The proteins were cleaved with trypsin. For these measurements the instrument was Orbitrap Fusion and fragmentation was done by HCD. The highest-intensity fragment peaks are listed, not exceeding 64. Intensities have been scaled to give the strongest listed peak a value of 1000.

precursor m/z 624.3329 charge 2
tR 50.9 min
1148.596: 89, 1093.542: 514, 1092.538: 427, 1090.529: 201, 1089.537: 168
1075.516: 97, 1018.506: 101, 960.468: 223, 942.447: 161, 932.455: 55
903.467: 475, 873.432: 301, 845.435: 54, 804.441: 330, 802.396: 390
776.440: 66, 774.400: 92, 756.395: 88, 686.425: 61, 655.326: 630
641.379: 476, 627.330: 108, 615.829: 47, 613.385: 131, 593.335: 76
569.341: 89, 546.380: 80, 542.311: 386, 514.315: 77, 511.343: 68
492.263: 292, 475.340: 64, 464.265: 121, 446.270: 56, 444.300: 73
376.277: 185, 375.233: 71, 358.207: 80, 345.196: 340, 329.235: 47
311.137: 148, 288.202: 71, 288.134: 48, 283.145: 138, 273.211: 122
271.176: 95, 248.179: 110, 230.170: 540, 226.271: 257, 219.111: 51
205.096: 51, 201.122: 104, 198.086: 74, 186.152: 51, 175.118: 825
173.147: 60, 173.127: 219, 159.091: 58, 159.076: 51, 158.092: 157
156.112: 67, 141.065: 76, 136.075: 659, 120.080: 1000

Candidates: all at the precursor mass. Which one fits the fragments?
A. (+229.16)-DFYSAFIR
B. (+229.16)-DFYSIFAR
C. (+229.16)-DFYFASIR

C - (+229.16)-DFYFASIR.

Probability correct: 99%
Fragment ions: [(120.080, "imm F"), (136.075, "imm Y"), (141.065, "int. AS-H2O"), (158.092, "y1-NH3"), (159.076, "int. AS"), (173.127, "int. SI-CO"), (175.118, "y1"), (201.122, "int. SI"), (219.111, "int. FA"), (230.170, "cleaved tag"), (271.176, "y2-NH3"), (283.145, "int. FY-CO"), (288.202, "y2"), (311.137, "int. FY"), (345.196, "b1"), (358.207, "y3-NH3"), (375.233, "y3"), (446.270, "y4"), (464.265, "a2"), (492.263, "b2"), (593.335, "y5"), (627.330, "a3"), (655.326, "b3"), (756.395, "y6"), (774.400, "a4"), (802.396, "b4"), (845.435, "a5"), (873.432, "b5"), (903.467, "y7"), (942.447, "b6-H2O"), (960.468, "b6")]